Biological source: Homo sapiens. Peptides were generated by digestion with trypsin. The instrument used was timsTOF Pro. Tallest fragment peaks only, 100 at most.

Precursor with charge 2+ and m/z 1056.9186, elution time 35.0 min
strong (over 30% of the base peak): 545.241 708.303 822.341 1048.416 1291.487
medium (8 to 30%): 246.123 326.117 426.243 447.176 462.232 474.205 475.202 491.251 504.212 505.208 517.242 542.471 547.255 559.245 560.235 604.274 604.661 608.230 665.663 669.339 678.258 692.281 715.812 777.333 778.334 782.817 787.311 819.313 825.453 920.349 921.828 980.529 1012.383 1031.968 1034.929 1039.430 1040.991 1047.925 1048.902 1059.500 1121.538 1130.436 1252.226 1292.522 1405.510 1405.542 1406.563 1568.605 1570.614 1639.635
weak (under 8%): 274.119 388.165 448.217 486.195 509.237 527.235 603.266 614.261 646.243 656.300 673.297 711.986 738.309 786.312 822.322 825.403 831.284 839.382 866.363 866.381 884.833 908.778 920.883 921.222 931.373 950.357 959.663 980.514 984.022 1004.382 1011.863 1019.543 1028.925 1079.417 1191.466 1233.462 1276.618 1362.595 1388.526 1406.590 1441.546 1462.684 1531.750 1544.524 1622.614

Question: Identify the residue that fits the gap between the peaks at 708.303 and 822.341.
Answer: gap=114.038; residue=asparagine (N); residue mass=114.043

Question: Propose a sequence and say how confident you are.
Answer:
1. VC[Propionamide]AEAYNPDEEEDDAESR	confident, 99%

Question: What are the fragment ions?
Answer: [(246.123, "a2"), (274.119, "b2"), (462.232, "y4"), (474.205, "b4"), (517.242, "a5"), (527.235, "b5-H2O"), (545.241, "b5"), (559.245, "y5-H2O"), (560.235, "y5-NH3"), (646.243, "y11++"), (692.281, "y6"), (708.303, "b6"), (822.341, "b7"), (884.833, "y15++"), (920.349, "y16++"), (950.357, "y8"), (1047.925, "precursor-H2O++"), (1048.416, "precursor-NH3++"), (1079.417, "y9"), (1291.487, "y11"), (1292.522, "b11"), (1388.526, "y12-NH3"), (1405.542, "y12"), (1568.605, "y13"), (1622.614, "y14-NH3"), (1639.635, "y14")]

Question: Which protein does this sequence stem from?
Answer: cAMP-dependent protein kinase type II-beta regulatory subunit (PRKAR2B, P31323), residues 115 to 132.

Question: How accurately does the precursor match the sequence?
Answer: Theoretical m/z 1056.9186; mass error 0.0 ppm.